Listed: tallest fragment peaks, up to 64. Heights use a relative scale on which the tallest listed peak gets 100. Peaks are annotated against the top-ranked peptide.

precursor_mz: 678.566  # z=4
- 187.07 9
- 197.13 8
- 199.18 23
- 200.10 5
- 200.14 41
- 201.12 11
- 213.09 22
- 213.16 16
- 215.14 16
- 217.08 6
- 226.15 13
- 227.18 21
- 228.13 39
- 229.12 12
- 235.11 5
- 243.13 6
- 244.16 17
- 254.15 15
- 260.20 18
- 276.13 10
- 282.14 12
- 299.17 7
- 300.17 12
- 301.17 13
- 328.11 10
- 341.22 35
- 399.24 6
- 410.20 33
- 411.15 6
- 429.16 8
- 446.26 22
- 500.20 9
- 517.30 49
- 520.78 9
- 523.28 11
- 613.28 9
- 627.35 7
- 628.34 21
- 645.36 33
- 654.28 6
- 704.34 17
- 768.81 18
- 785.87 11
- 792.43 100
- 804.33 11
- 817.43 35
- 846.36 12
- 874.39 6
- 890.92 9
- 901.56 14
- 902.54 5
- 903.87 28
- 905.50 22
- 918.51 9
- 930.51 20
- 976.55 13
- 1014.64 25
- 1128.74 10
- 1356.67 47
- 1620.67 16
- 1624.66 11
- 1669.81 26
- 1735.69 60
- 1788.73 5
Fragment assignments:
y2 260.20
y4 446.26
y5 517.30
y6 645.36
y7 792.43
y8 905.50
y9 976.55
y14^2 785.87
y15 1669.81
b2 213.09
b3 328.11
b4 429.16
b5 500.20
b6 613.28
b16 1735.69
y6-H2O 627.35
y6-NH3 628.34
y16-NH3^2 890.92
b4-H2O 411.15
b17-H2O 1788.73
int AQV 299.17
ID: DPDTAIDDAQVELDAQALFQAGELK + a potassium ion in place of a proton (+37.956 Da) (site open) (90%)
Neutral mass: 2710.235 Da

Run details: The biological source of the sample is Mus musculus. The sample: strain: NOD; material: pancreatic islets. Enzymatic digestion was performed using trypsin. MS used: timsTOF. Processing: isotope clusters collapsed and converted to charge 1; other peaks left as measured.